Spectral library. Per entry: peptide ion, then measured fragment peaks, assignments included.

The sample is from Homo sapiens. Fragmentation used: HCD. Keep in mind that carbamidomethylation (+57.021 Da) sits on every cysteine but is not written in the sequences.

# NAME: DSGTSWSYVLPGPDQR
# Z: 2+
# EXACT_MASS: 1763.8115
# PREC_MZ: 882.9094
MZ|RA|ion
129.103|20|
130.086|6|
136.076|11|Y immonium
143.118|3|
147.113|11|
159.078|3|GT internal
159.092|16|W immonium
167.082|9|
173.129|3|
175.119|15|y1
184.108|9|
201.123|6|
210.026|13|
212.708|3|
216.098|4|
232.111|7|
242.150|8|
260.106|3|
263.139|7|YV internal
303.178|23|y2
319.139|6|
363.166|7|
373.209|6|
395.228|4|
430.157|7|b5-H2O
469.313|3|
474.271|8|
492.282|37|
572.279|8|y5
602.293|6|
616.247|7|
620.309|4|
639.352|11|
662.329|8|
669.332|100|y6
686.350|12|
782.416|47|y7
801.375|4|
841.886|7|
842.400|8|
854.436|3|
864.417|7|
873.914|4|p-H2O++
874.408|12|p-NH3++
874.933|6|
914.456|8|
1028.562|4|
1037.466|8|
1044.557|16|y9
1052.506|7|
1101.555|3|
1116.513|4|
1131.580|32|y10
1164.512|4|
1165.515|7|
1277.590|3|
1278.601|4|
1317.651|13|y11
1358.615|3|
1404.691|7|y12
1405.717|6|
1441.685|6|
1505.689|7|
1523.700|7|
Certainty: 99%

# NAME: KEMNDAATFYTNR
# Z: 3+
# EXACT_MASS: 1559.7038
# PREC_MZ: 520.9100
MZ|RA|ion
120.082|40|F immonium
129.104|14|
136.077|20|Y immonium
149.047|6|
167.058|8|
167.083|5|
175.121|9|y1
201.141|4|
221.131|20|TF-CO internal
226.158|5|
230.080|4|ND internal
240.137|3|b2-H2O
244.169|5|
249.126|5|TF internal
258.149|3|b2
272.139|4|y2-NH3
277.143|3|y4++
281.054|4|
283.148|6|
289.166|7|y2
299.065|32|
301.063|19|
301.115|4|NDA internal
309.635|6|b5++
344.981|4|
345.981|5|
346.978|3|
359.033|3|
360.033|4|
361.031|3|
373.188|4|y3-NH3
389.190|3|b3
390.214|49|y3
408.193|3|
415.042|4|
416.042|11|
417.040|7|
427.716|4|y7-H2O++
428.261|4|
472.153|3|
473.216|6|
481.729|14|
486.211|4|b4-NH3
503.242|4|
509.240|6|
514.916|7|p-H2O+++
535.269|6|y4-H2O
536.255|6|y4-NH3
553.280|100|y4
601.235|5|b5-NH3
618.263|33|b5
672.275|5|b6-NH3
682.356|4|
689.300|22|b6
700.350|48|y5
732.354|3|
743.312|3|b7-NH3
760.339|22|b7
801.398|29|y6
843.376|14|b8-H2O
854.425|10|y7-H2O
861.386|9|b8
872.437|10|y7
1008.455|4|b9
Certainty: 99%

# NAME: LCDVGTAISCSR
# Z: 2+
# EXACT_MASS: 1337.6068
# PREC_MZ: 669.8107
MZ|RA|ion
129.102|13|
131.118|63|
131.129|11|
133.043|16|C(cam) immonium
136.076|22|
147.112|6|
157.134|13|
158.092|6|y1-NH3
159.113|10|
175.119|37|y1
183.112|5|
185.056|8|
187.107|7|
212.103|8|
230.058|5|SC-H2O internal
244.165|12|
244.213|69|
245.123|6|y2-NH3
246.127|21|a2
248.069|7|SC internal
249.159|17|
255.144|6|
257.096|15|
272.172|71|
274.122|37|b2
276.065|47|CD internal
277.154|8|
298.141|23|
359.029|10|
360.026|7|
361.027|12|
367.282|27|
375.133|12|CDV internal
389.149|58|b3
405.152|7|y3-NH3
409.302|7|
422.179|7|y3
435.287|9|
460.219|6|
478.199|6|
492.191|7|y4-NH3
509.215|34|y4
610.280|6|
622.299|28|y5
628.344|26|
635.285|10|
652.302|23|
653.291|45|
693.337|28|y6
694.330|8|
695.322|6|
791.406|11|
794.383|23|y7
820.434|19|
833.400|12|y8-H2O
834.387|9|
851.404|100|y8
907.445|7|
932.449|6|
950.471|34|y9
994.501|7|
1047.479|7|
1065.506|58|y10
1091.456|5|
Certainty: 99%

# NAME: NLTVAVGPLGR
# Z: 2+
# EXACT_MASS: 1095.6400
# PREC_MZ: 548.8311
MZ|RA|ion
110.072|7|
113.035|2|
118.330|2|
120.082|19|
127.192|2|
129.103|6|
130.087|5|
134.994|3|
136.077|20|
141.090|2|
143.119|2|VA-CO internal
147.114|12|
155.119|4|
159.093|2|
171.114|2|VA internal
173.130|14|TV-CO internal
175.120|13|y1
177.104|3|
183.114|12|TV-H2O internal
200.141|63|a2
201.125|12|TV internal
204.891|3|
211.109|6|b2-NH3
215.140|4|LT internal
217.084|3|
228.136|45|b2
233.166|6|
234.128|2|
254.151|4|VGP internal
267.147|3|
288.205|4|
311.173|34|b3-H2O
324.193|3|
329.185|12|b3
393.215|4|
405.981|8|
410.242|4|b4-H2O
411.242|4|
439.435|3|
442.282|20|y4
454.976|6|
481.281|5|b5-H2O
482.275|6|y5-NH3
499.302|85|y5
598.371|56|y6
652.380|4|y7-NH3
669.408|100|y7
768.478|60|y8
869.525|72|y9
963.491|4|
981.560|5|
Certainty: 99%

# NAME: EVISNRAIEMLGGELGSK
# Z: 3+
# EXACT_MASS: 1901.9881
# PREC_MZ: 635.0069
MZ|RA|ion
101.071|14|
102.055|30|a1
104.053|23|M immonium
110.071|15|
120.081|67|
129.066|12|
129.102|40|y1-H2O
130.087|24|y1-NH3
136.076|21|
143.117|19|LG-CO internal
147.113|44|y1
159.076|7|
169.133|7|
171.112|13|LG internal
173.128|19|
183.113|22|
185.165|45|VI-CO internal
187.108|26|
190.053|7|
201.123|75|a2
211.107|15|b2-H2O
213.159|23|VI internal
215.138|24|IE-CO internal
229.118|29|b2
234.144|12|y2
240.133|6|
243.133|14|IE internal
245.076|7|
254.149|6|
260.197|7|
270.181|11|
291.166|19|y3
404.249|18|y4
473.232|7|
527.354|7|
559.801|7|
629.313|6|
647.336|100|y7
665.340|12|
698.357|7|
706.370|19|
729.374|30|y14-NH3++
729.876|33|y14-NH3++ iso1
730.367|15|
752.396|14|b7-H2O
760.423|28|y8
763.408|6|
771.435|7|
781.405|37|y15++
784.429|7|
811.440|14|
824.417|6|
837.944|61|y16++
858.468|18|
865.469|13|
891.460|15|y9
892.446|17|
994.535|29|b9-H2O
1012.528|13|b9
1020.487|7|
1028.574|13|
1125.564|15|b10-H2O
1126.562|18|b10-NH3
1143.574|7|b10
Certainty: 99%